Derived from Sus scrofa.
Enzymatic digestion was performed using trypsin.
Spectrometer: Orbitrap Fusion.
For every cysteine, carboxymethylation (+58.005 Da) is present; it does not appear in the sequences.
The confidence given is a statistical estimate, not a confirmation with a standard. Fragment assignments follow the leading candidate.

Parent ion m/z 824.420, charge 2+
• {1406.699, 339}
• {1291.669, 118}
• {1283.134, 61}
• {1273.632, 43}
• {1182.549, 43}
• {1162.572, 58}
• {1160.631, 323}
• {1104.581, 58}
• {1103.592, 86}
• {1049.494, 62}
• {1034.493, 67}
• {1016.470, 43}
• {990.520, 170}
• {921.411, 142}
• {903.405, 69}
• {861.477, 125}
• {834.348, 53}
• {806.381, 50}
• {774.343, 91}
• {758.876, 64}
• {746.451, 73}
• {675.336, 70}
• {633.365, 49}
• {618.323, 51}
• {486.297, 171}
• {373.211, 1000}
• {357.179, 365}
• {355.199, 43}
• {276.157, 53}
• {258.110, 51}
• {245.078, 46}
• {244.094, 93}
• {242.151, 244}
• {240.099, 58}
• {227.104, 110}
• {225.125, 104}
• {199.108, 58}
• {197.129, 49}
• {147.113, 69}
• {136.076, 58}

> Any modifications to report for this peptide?
Nope.

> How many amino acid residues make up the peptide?
The peptide is 14 residues long.

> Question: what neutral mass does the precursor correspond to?
The neutral mass is 1646.825 Da, from (m/z − 1.00728) × 2.

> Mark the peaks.
147.113 → y1
199.108 → int PE-CO
225.125 → b2-NH3
227.104 → int PE
242.151 → b2
244.094 → int QD
245.078 → int ED
276.157 → y2
355.199 → y3-H2O
357.179 → b3
373.211 → y3
486.297 → y4
633.365 → y5
746.451 → y6
758.876 → y13-H2O^2
861.477 → y7
990.520 → y8
1160.631 → y10
1291.669 → y11
1406.699 → y12

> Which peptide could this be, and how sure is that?
LQDMGLEDLFIPEK
Chance of being right: 99%